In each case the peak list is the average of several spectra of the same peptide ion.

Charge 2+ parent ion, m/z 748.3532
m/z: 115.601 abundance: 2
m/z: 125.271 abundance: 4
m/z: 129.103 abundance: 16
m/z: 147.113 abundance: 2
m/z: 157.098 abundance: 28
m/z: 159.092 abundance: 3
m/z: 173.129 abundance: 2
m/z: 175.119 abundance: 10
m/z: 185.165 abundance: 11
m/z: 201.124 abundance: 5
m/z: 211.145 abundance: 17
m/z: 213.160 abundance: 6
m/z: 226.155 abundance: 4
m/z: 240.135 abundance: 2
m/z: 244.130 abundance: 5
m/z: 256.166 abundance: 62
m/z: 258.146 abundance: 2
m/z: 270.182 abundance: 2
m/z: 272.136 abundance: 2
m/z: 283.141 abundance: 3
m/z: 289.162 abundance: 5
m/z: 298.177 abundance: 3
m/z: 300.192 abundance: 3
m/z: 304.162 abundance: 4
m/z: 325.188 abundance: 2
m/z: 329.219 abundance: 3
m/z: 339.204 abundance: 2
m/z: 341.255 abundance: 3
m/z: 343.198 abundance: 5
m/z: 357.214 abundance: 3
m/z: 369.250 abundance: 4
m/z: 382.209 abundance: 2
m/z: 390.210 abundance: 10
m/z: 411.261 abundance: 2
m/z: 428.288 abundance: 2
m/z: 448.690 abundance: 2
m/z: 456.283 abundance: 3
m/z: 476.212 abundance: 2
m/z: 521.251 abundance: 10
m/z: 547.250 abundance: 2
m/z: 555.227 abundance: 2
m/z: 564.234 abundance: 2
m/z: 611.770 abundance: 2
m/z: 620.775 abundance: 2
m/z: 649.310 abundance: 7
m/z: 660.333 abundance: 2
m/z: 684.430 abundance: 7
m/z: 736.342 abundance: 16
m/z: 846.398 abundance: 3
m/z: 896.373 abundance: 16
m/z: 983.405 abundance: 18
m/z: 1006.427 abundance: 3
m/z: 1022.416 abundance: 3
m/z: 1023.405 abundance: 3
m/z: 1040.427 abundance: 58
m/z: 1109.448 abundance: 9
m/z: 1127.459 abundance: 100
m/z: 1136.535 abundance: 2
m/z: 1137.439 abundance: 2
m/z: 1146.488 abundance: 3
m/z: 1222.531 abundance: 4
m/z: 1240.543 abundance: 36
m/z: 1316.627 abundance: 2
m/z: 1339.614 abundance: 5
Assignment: GVVLSGSC[+57.0215]SQMTNR [99%]
Matched intensity: 84%; Species: Escherichia coli; Stretches of unproven order: G1-V2
Peak annotations: 1127.459 = y10; 256.166 = b3; 1040.427 = y9; 1240.543 = y11; 157.098 = b2; 983.405 = y8; 129.103 = a2; 896.373 = y7; 736.342 = y6; 185.165 = int(VL-CO); 390.210 = y3; 175.119 = y1; 521.251 = y4; 1109.448 = y10-H2O; 649.310 = y5; 213.160 = int(VL); 201.124 = int(LS); 289.162 = y2; 1339.614 = y12; 369.250 = b4; 1222.531 = y11-H2O; 357.214 = int(VLSG); 300.192 = int(VLS); 341.255 = a4; 1023.405 = y9-NH3; 1022.416 = y9-H2O; 456.283 = b5; 555.227 = y10-H2O++; 173.129 = int(LS-CO); 428.288 = a5; 564.234 = y10++; 240.135 = int(LSG-H2O); 611.770 = y11-H2O++; 620.775 = y11++; 448.690 = y7++; 258.146 = int(LSG); 272.136 = y2-NH3

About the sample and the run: The sample was obtained from Escherichia coli. The fragments were produced by HCD.